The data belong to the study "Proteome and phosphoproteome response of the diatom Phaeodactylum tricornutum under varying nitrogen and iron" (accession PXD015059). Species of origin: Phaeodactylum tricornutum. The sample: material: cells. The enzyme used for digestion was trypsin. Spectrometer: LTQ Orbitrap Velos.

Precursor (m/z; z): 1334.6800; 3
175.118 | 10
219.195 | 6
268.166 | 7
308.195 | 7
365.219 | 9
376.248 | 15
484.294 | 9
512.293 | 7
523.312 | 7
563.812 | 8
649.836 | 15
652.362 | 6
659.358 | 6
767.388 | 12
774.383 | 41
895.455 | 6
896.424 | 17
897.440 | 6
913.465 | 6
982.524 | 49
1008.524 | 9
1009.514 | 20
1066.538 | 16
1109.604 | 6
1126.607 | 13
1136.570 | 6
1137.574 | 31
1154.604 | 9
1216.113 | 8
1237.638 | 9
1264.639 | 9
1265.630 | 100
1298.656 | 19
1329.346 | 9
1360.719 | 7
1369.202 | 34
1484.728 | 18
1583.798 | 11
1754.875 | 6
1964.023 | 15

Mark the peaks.
y1 = 175.118 | PLG internal = 268.166 | PPL internal = 308.195 | PPLG internal = 365.219 | b1 = 376.248 | b2 = 523.312 | y6++ = 563.812 | y8++ = 649.836 | b3 = 652.362 | PPLGFF internal = 659.358 | b4 = 767.388 | b5 = 896.424 | y15++ = 982.524 | b6 = 1009.514 | b7 = 1066.538 | y6-NH3 = 1109.604 | y6 = 1126.607 | b8 = 1137.574 | a9 = 1237.638 | b9 = 1265.630 | y8 = 1298.656 | y22++ = 1369.202 | y10 = 1484.728 | y11 = 1583.798 | y15 = 1964.023

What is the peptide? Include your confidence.
(itraq8)-AFEDELGAQPPLGFFDPLGLVADGDQEK(itraq8)FDR
How sure: high

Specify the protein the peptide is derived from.
Fucoxanthin-chlorophyll a-c binding protein C, chloroplastic (FCPC, Q08586), residues 32 to 62; the same sequence is also encoded elsewhere (other genes: 3).

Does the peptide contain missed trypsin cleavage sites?
The chain stayed uncut after K28, which makes 1.